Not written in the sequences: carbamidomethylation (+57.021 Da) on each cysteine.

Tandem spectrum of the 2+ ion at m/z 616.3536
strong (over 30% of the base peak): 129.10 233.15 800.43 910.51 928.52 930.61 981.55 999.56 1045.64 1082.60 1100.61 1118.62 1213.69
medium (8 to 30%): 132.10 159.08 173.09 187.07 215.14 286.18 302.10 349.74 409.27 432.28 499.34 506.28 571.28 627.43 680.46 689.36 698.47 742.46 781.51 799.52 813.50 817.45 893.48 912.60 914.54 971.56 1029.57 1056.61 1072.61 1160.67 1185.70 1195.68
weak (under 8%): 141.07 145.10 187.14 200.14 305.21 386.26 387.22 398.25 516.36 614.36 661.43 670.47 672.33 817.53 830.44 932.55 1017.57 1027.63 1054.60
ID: ADDIRTKKATL
Probability correct: 99%
Elemental formula: C52H94N16O18
Backbone bonds with an ion: 10 of 10
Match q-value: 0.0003
From protein: Synaptonemal complex protein 4 (syp-4, Q9N5K3)
Organism: Caenorhabditis elegans
Peak assignments: b9 999.56 | y8 930.61 | b8 928.52 | b10 1100.61 | b9-H2O 981.55 | b7 800.43 | y2 233.15 | y9 1045.64 | b10-H2O 1082.60 | b8-H2O 910.51 | a9 971.56 | y8-H2O 912.60 | internal-AT 173.09 | y7-H2O 799.52 | b3 302.10 | y7^2 409.27 | a10 1072.61 | internal-IRTK 499.34 | y4 432.28 | b5 571.28 | b2 187.07 | a2 159.08 | y10 1160.67 | y2-H2O 215.14 | y1 132.10 | y3-H2O 286.18 | y9-H2O 1027.63 | internal-AT-CO 145.10 | y7 817.53 | b6 672.33 | y6 661.43 | internal-KA 200.14

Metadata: The sample is from Caenorhabditis elegans. Sample conditions: strain: syp-4::ha(ie29); gfp::cosa-1(meIs8); genotype: HA-tagged SYP-4, GFP-tagged COSA-1; material: meiotic nuclei from germline; time: young adult (48 hours after L1); medium: peptone-enriched nematode growth medium with E. coli OP50; treatment: bait: anti-HA antibody (SYP-4::HA); extract: anti-HA immunoprecipitation, in-gel digestion. Digestion: chymotrypsin.